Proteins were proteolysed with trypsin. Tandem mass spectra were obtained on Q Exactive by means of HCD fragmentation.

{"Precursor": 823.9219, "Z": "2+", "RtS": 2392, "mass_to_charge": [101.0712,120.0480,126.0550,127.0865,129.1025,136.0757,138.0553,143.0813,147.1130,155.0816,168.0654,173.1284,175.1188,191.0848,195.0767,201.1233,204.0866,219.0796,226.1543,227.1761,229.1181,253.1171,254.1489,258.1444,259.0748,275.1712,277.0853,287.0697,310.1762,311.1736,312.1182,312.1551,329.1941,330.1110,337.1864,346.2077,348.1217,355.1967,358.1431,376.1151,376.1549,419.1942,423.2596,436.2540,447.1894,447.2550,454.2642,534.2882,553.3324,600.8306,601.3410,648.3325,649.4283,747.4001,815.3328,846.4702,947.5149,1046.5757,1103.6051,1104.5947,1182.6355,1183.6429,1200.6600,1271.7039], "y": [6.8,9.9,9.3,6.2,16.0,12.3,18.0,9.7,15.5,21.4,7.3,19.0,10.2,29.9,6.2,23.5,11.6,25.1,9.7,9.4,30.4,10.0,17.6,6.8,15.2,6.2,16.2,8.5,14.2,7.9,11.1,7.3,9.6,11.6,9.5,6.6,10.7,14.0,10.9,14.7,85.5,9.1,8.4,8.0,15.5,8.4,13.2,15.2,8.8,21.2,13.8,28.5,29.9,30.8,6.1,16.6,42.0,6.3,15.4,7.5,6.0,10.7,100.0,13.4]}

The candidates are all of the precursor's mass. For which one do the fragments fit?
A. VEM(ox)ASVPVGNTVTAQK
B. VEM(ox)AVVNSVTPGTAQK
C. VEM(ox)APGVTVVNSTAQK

Pick C, VEM(ox)APGVTVVNSTAQK. Ion matches (b and y): 10 for A, 11 for B and 17 for C.

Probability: 99%
Peak annotations: immonium Q (101.0712); internal PG-CO (127.0865); y1-H2O (129.1025); y1 (147.1130); internal PG (155.0816); internal M(ox)A-CO (191.0848); a2 (201.1233); internal M(ox)A (219.0796); b2 (229.1181); internal PGV (254.1489); y2-NH3 (258.1444); internal EM(ox)-H2O (259.0748); y2 (275.1712); internal EM(ox) (277.0853); b3-CH4SO (312.1551); internal EM(ox)A-H2O (330.1110); y3 (346.2077); internal EM(ox)A (348.1217); internal PGVT (355.1967); b3-H2O (358.1431); b3 (376.1549); a4 (419.1942); b4 (447.1894); y4 (447.2550); internal PGVTV (454.2642); y5 (534.2882); internal PGVTVV (553.3324); y12^2 (600.8306); y6 (648.3325); y7 (747.4001); y8 (846.4702); y9 (947.5149); y10 (1046.5757); y11 (1103.6051); y12-H2O (1182.6355); y12-NH3 (1183.6429); y12 (1200.6600); y13 (1271.7039)